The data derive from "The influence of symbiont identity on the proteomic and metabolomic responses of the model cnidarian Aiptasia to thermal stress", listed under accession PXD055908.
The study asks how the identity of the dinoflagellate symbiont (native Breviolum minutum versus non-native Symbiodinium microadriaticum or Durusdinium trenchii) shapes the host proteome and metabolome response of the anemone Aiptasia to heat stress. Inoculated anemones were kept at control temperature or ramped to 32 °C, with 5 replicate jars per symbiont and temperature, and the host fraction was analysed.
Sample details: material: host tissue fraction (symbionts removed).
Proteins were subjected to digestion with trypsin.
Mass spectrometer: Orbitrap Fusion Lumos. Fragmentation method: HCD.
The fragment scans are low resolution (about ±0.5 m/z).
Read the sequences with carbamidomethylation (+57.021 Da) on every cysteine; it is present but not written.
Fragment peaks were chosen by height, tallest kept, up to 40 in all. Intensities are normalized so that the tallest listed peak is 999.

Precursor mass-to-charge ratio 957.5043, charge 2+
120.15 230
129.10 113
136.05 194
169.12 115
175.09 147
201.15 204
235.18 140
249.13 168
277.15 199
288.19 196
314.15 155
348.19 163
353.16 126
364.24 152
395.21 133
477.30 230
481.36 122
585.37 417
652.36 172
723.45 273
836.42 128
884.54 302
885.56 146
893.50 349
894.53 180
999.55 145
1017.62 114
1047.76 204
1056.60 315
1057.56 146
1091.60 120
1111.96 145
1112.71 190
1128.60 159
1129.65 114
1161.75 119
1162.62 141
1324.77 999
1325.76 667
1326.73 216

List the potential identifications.
LYAELPVEDWLPAELR
Probability correct: 99%
Competing matches: none in contention

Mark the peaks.
y(1) at 175.09; y(2) at 288.19; y(5) at 585.37; y(7) at 884.54; y(8) at 999.55; y(9) at 1128.60; y(11) at 1324.77; b(2) at 277.15; b(3) at 348.19; b(4) at 477.30; a(2) at 249.13; imm Y at 136.05; y(7) isotope at 885.56; y(9) isotope at 1129.65; y(11) isotope at 1325.76

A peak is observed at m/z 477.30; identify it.
At m/z 477.30: b(4), corresponding to the first 4 residues (LYAE), charge 1+.

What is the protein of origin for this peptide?
chitin synthase (A0A913X684), residues 1106 to 1121.